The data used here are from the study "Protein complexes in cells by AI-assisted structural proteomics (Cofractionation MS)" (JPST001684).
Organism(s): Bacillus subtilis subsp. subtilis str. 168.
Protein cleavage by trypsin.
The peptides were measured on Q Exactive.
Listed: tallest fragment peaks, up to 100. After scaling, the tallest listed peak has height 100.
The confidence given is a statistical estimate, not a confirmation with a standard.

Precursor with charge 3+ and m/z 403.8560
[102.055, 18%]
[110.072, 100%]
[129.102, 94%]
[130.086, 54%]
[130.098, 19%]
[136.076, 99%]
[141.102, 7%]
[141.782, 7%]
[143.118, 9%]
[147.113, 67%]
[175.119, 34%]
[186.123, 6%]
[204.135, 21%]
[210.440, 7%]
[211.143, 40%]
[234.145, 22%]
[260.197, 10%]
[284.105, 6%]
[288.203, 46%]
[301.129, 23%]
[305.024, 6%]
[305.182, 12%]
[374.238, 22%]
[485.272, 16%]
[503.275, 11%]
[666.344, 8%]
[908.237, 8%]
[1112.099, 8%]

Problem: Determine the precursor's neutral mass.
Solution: It is 1208.546 Da, since (m/z − 1.00728) × 3 gives that value.

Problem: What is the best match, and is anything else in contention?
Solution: NEYHYEGGIK
Confidence in the match: 0.99

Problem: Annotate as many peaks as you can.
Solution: {"102.055": "imm. E", "110.072": "imm. H", "129.102": "y1-H2O", "130.086": "y1-NH3", "136.076": "imm. Y", "147.113": "y1", "260.197": "y2", "301.129": "int. YH", "374.238": "y4", "485.272": "y5-H2O", "503.275": "y5", "666.344": "y6"}